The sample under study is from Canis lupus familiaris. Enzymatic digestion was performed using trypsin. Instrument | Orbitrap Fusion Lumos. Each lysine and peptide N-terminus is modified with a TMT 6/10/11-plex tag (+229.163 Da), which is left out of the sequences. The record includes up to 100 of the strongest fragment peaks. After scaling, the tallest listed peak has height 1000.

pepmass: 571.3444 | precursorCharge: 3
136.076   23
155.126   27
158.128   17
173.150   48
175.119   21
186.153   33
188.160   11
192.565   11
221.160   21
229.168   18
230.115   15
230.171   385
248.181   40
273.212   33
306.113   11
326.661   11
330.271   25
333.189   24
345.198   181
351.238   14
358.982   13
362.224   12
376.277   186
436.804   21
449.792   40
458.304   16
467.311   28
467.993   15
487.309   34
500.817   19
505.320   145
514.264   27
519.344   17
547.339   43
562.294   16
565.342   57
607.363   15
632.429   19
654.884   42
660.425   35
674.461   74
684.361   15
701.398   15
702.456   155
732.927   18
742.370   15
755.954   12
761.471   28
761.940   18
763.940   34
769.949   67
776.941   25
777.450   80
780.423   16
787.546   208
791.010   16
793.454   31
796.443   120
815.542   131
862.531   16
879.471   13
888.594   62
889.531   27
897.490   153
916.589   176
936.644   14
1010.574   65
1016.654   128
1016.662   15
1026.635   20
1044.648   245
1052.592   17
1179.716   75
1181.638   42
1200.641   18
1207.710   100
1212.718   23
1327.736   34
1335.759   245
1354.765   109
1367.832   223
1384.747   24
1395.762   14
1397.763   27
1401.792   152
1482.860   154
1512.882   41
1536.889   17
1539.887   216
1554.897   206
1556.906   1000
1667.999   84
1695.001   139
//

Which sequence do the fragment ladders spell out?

The neutral mass is 1711.011 Da for the 3+ precursor at m/z 571.3444.

y series | from C-terminus | start H2O + H+ (19.018):
y1 376.277: +357.259 = K(+229.16)
y2 505.320: +129.043 = E
y4 796.443: +291.123 = perhaps Q + Y (order unknown)
y5 897.490: +101.047 = T
y6 1010.574: +113.084 = L/I
y7 1367.832: +357.258 = K(+229.16)
Intact peptide (MH+) less the final y ion: 344.19 = D with the terminal +229.16

b series read N-terminus first; origin at a proton (1.007):
b1 345.198: +344.191 = D with the terminal +229.16
b2 702.456: +357.258 = K(+229.16)
b3 815.542: +113.086 = L/I
b4 916.589: +101.047 = T
b5 1044.648: +128.059 = Q
b6 1207.710: +163.062 = Y
From the end of the b ladder to the whole peptide (MH+, less water): 486.30 = perhaps E + K(+229.16) (order unknown)

The peptide that matches is DKITQYEK, with a calculated mass of 1711.012 Da. The steps do not tell L from I, so the letters chosen there are not shown by the ladders.

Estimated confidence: 0.99
Identified fragments: y1 at 376.277; y2 at 505.320; y4 at 796.443; y5 at 897.490; y6 at 1010.574; y7 at 1367.832; b1 at 345.198; b2 at 702.456; b3 at 815.542; b4 at 916.589; b5 at 1044.648; b6 at 1207.710; y2-H2O at 487.309; b4-H2O^2 at 449.792; b5-H2O at 1026.635; a2 at 674.461; a3 at 787.546; a4 at 888.594; a5 at 1016.654; a6 at 1179.716; precursor-H2O^3 at 565.342; imm. Y at 136.076; intact tag at 230.171